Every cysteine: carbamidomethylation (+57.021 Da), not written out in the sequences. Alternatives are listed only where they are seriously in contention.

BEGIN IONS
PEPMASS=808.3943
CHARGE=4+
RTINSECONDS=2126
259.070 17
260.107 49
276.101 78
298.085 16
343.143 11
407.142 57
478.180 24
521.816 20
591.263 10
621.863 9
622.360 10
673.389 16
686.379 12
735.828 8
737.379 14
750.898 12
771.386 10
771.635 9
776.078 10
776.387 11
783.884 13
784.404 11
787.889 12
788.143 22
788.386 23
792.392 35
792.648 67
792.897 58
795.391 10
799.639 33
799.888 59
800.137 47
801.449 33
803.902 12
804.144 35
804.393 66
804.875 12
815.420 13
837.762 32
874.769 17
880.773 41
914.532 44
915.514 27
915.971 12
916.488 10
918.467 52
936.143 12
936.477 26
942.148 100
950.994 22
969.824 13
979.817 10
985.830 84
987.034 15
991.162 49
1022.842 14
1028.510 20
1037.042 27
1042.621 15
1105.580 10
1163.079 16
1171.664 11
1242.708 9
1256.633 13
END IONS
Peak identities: {"260.107": "internal-QM", "276.101": "b2", "343.143": "b3-CH4SO", "407.142": "b3", "478.180": "b4", "521.816": "y9^2+", "591.263": "b5", "621.863": "y11^2+", "622.360": "y11^2+ isotope", "673.389": "y6", "686.379": "y12^2+", "735.828": "b14-H2O^2+", "737.379": "y20^3+", "750.898": "y13^2+", "771.635": "y28^4+", "792.392": "parent-CH4SO^4+", "792.648": "parent-CH4SO^4+ isotope", "792.897": "parent-CH4SO^4+ 2nd isotope", "801.449": "y7", "803.902": "parent-H2O^4+", "804.144": "parent-NH3^4+", "804.393": "parent-NH3^4+ isotope", "815.420": "y14^2+", "837.762": "y23^3+", "880.773": "y24^3+", "914.532": "y8", "918.467": "y25^3+", "942.148": "y26^3+", "950.994": "y17^2+", "985.830": "y27^3+", "1028.510": "y28^3+", "1037.042": "y19^2+", "1042.621": "y9", "1105.580": "y20^2+", "1163.079": "y21^2+", "1171.664": "y10", "1242.708": "y11"}
Match: M(ox)QMALESVDHTAASIEEEAEKIQANELVK [about even]; or MQM(ox)ALESVDHTAASIEEEAEKIQANELVK [about even]
These differ only in where the modification sits.
Observed mass: 3229.548 Da

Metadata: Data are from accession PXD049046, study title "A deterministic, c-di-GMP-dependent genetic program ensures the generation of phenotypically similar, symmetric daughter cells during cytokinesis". Sample organism: Myxococcus xanthus. Digestion of the proteins employed trypsin. These are HCD spectra acquired on Orbitrap Exploris 480.